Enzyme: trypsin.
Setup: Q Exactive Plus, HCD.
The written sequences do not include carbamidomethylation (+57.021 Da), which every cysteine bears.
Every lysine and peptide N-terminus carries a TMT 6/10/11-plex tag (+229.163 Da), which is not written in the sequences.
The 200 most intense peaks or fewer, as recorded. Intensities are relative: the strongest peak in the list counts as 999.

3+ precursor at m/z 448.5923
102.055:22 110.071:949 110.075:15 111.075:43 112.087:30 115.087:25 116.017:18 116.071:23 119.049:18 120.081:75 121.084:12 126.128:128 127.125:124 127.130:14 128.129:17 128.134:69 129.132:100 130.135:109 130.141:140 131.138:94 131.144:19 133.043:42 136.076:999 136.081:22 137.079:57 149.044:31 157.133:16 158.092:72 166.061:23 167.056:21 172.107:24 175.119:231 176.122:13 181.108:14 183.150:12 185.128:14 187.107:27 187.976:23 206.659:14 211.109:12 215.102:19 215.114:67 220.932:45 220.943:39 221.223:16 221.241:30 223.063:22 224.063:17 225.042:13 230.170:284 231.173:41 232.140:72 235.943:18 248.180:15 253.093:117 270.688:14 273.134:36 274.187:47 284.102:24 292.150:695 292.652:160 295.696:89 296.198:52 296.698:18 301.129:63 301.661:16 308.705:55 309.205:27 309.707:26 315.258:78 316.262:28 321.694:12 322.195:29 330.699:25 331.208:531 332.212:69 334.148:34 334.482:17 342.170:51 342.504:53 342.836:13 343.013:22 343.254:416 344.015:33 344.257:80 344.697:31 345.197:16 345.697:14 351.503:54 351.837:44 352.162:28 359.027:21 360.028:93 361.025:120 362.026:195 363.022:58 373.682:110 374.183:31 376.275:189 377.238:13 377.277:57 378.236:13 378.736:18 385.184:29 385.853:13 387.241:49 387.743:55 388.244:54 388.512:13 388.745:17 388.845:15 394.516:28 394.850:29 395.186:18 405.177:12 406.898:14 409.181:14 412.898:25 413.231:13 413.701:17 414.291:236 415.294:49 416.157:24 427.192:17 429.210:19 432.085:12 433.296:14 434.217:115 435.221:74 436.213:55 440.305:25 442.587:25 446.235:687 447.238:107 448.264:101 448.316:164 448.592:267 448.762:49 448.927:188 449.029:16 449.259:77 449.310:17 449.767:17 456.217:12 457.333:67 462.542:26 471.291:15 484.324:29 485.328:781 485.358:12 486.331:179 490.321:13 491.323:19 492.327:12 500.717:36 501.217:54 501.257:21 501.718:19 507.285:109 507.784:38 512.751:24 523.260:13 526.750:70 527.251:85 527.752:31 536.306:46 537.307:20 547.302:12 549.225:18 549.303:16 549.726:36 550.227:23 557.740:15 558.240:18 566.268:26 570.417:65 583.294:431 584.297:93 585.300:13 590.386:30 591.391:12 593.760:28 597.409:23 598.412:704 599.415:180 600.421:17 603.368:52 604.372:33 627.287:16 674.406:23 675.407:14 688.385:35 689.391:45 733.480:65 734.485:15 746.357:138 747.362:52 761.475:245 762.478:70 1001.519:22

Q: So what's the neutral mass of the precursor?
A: Result 1342.755 Da; calc: (m/z − 1.00728) × 3.

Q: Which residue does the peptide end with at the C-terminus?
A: Arginine, symbol R.

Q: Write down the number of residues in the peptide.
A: Residues: 10.

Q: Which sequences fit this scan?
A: LAALYHDVGR (near certain, 99%)

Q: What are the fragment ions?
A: 110.071 imm H | 111.075 imm H 13C | 112.087 imm R-NH3 | 126.128 tag reporter | 127.125 tag reporter | 127.130 tag reporter | 128.129 tag reporter | 128.134 tag reporter | 129.132 tag reporter | 130.135 tag reporter | 130.141 tag reporter | 131.138 tag reporter | 131.144 tag reporter | 136.076 imm Y | 137.079 imm Y 13C | 157.133 int. AL-CO | 158.092 y1-NH3 | 175.119 y1 | 176.122 y1 13C | 185.128 int. AL | 187.107 int. DV-CO | 215.102 int. DV | 215.114 y2-NH3 | 230.170 intact tag | 231.173 intact tag 13C | 232.140 y2 | 253.093 int. HD | 273.134 int. YH-CO | 292.150 y5 2+ | 292.652 y5 2+ 13C | 301.129 int. YH | 315.258 a1 | 316.262 a1 13C | 331.208 y3 | 332.212 y3 13C | 343.254 b1 | 344.257 b1 13C | 352.162 int. HDV | 373.682 y6 2+ | 374.183 y6 2+ 13C | 409.181 int. HDVG | 414.291 b2 | 415.294 b2 13C | 416.157 int. YHD | 429.210 y4-NH3 | 442.587 prec-H2O 3+ | 446.235 y4 | 447.238 y4 13C | 448.592 prec 3+ | 448.927 prec 3+ 13C | 449.259 prec 3+ 13C2 | 457.333 a3 | 485.328 b3 | 486.331 b3 13C | 501.257 y9 2+ | 507.285 b7 2+ | 507.784 b7 2+ 13C | 566.268 y5-NH3 | 570.417 a4 | 583.294 y5 | 584.297 y5 13C | 585.300 y5 13C2 | 598.412 b4 | 599.415 b4 13C | 600.421 b4 13C2 | 733.480 a5 | 734.485 a5 13C | 746.357 y6 | 747.362 y6 13C | 761.475 b5 | 762.478 b5 13C | 1001.519 y9

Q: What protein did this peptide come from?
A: HD domain-containing protein (E8L03_06045, A0ABX6ND55), residues 137 to 146; number of other genes with the same peptide: 1.

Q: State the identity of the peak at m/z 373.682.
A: That's y6 2+ at m/z 373.682, in other words the last 6 residues (YHDVGR), charge 2+.